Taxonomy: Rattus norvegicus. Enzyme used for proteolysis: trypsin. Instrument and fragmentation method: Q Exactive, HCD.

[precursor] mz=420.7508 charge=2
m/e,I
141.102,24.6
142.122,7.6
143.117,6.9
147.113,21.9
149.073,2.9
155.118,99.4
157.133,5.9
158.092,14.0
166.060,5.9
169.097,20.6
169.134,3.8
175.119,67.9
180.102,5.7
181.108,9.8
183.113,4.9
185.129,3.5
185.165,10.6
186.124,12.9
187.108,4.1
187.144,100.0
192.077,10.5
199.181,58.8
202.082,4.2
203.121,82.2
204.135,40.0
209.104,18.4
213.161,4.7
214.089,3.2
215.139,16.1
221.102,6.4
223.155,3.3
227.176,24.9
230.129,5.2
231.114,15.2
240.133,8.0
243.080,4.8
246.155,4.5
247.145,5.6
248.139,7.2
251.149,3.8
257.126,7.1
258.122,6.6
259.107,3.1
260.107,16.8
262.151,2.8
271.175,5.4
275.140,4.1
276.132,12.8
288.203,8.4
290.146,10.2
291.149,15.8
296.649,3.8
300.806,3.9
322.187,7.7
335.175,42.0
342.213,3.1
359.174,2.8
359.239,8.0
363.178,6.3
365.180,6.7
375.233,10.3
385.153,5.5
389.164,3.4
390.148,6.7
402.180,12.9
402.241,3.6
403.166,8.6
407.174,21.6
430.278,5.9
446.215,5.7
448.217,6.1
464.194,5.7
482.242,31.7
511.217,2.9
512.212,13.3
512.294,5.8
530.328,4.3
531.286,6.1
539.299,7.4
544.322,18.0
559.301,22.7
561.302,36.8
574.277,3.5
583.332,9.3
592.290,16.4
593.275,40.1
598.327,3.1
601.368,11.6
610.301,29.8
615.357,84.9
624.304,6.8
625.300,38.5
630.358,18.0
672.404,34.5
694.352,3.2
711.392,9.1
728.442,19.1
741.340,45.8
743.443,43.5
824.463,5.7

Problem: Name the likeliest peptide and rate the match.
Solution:
1) PAAAELLR, probability 0.85
2) something else, probability 0.15

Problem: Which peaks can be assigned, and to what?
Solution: 141.10 = a2, 158.09 = y1-NH3, 169.10 = b2, 175.12 = y1, 240.13 = b3, 271.18 = y2-NH3, 288.20 = y2, 530.33 = y4, 601.37 = y5, 672.40 = y6, 743.44 = y7

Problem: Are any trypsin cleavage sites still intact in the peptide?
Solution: No, none.

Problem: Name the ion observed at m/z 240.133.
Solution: Identity of m/z 240.133: b3 - the first 3 residues (PAA), charge 1+.

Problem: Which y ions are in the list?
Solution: y1, y2, y4, y5, y6 and y7.